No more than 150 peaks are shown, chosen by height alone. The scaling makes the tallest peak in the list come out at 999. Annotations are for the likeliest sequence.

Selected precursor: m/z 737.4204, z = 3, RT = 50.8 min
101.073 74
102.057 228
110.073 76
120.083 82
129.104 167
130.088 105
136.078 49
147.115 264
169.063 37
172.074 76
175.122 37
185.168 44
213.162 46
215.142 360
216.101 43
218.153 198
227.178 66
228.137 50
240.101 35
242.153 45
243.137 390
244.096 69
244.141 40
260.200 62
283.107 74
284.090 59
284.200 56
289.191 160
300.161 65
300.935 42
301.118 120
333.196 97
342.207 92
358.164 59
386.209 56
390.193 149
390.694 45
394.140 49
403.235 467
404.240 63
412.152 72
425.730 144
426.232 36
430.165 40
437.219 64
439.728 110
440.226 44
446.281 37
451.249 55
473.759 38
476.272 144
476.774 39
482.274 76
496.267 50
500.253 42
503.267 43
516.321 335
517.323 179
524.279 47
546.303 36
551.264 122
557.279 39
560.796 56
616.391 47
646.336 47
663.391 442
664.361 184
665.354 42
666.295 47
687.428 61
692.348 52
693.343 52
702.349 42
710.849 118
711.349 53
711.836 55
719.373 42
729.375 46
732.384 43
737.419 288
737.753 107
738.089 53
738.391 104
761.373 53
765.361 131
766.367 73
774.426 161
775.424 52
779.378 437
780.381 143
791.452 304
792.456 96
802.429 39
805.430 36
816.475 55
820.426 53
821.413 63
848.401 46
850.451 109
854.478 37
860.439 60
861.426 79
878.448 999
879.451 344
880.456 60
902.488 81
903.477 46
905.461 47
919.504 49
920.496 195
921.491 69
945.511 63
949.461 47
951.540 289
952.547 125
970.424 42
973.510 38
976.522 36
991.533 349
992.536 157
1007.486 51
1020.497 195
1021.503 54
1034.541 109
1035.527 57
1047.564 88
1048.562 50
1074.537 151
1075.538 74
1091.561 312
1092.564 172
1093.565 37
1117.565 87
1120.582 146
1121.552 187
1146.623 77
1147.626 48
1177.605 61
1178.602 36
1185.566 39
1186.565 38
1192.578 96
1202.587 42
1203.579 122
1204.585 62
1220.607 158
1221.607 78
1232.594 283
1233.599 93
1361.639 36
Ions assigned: 101.073 immonium Q; 102.057 immonium E; 110.073 immonium H; 129.104 y1-H2O; 130.088 y1-NH3; 136.078 immonium Y; 147.115 y1; 243.137 y4-H2O^2; 260.200 y2; 451.249 b9-H2O^2; 476.272 y8^2; 476.774 y8^2 iso1; 524.279 b10^2; 702.349 b7-NH3; 719.373 b7; 737.419 p^3; 737.753 p^3 iso1; 738.089 p^3 iso2; 802.429 b8-H2O; 820.426 b8; 854.478 y7; 902.488 b17-H2O^2; 919.504 b9; 951.540 y8; 952.547 y8 iso1; 1047.564 b10; 1048.562 b10 iso1; 1146.623 b11; 1147.626 b11 iso1
Candidates, best first: {"KGEYLGATVQVIPHITNEIK": 0.90}
PTMs: none; Chemical formula: C100H164N26O30; Theoretical neutral mass: 2209.2107 Da; Precursor mass error: +13.0 ppm; Matched intensity: 20%; Backbone bonds with an ion: 9 of 19; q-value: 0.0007; Precursor neutral mass: 2209.239 Da; Residues the ladder does not order: K1-A7, H14-E18
Probably mixed in: LGEHNIDVLEGNEQFINAAK [z=3] - 218.153 y2; 289.191 y3; 300.161 b3; 403.235 y4; 437.219 b4; 516.321 y5; 551.264 b5; 663.391 y6; 779.378 b7; 791.452 y7; 878.448 b8; 920.496 y8; 991.533 b9; 1034.541 y9; 1091.561 y10; 1120.582 b10; 1177.605 b11; 1220.607 y11

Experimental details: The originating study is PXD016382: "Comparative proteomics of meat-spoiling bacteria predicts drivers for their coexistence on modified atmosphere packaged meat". The sample: material: bacterial cells; medium: meat simulation medium; time: exponential growth phase. Proteolysis: trypsin. Peptides were fragmented with HCD and the spectra were recorded on Q Exactive HF-X.